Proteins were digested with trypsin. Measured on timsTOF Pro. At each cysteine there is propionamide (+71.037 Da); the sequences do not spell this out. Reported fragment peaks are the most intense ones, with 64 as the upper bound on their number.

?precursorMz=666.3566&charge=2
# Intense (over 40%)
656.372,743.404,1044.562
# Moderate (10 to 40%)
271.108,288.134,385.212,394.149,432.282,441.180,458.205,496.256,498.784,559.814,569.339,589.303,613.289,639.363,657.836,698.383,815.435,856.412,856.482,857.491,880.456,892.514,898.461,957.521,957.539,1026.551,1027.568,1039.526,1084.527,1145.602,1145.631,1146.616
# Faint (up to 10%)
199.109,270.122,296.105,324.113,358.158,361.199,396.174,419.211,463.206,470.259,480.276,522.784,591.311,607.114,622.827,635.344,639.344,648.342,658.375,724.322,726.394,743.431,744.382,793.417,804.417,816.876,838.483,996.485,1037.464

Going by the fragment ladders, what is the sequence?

Precursor record: m/z 666.3566 | charge 2+ | neutral mass 1330.699 Da.

y series, C-terminal end first, starting from the mass of water plus a proton (19.018):
y? 432.282: +413.264 = a gap (residues unknown)
y? 569.339: +137.057 = H
y? 656.372: +87.033 = S
y? 743.404: +87.032 = S
y? 856.482: +113.078 = L/I
y? 957.539: +101.057 = T
y? 1044.562: +87.023 = S
y? 1145.602: +101.040 = T
Spacing between the final y ion and MH+: 186.10 = W

Reading from the N-terminal end, the b series starts at a proton (1.007):
b2 288.134: +287.127 = tentatively C(+71.04) + L/I, or M + R, or T + W, order unknown
b? 589.303: +301.169 = a gap (residues unknown)
b? 1084.527: +495.224 = a gap (residues unknown)
The last b ion falls 229.17 short of MH+ minus water, which corresponds to a gap (residues unknown)

b 1084.527 plus y 432.282 differs from the neutral mass plus two protons by 184.10 = tentatively P + S, order unknown

Together the steps give WTSTLSSH<184.10><229.17>, with each open stretch written as its mass. I and L are not distinguished.

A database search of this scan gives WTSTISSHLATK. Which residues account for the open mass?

184.10 Da is LA, whose residues add up to 184.121.
229.17 Da is TK, whose residues add up to 229.143.
The whole peptide comes to 1330.688 Da, against 1330.699 measured.

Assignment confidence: 0.99
Assignments: y4 432.282, y5 569.339, y6 656.372, y7 743.404, y8 856.482, y9 957.539, y10 1044.562, y10(2+) 522.784, y11 1145.602, b2 288.134, b5 589.303, b10 1084.527, y6-17 639.344, y8-18 838.483, y9-18(2+) 470.259, y10-18 1026.551, b2-18 270.122, b4-18 458.205, precursor-17(2+) 657.836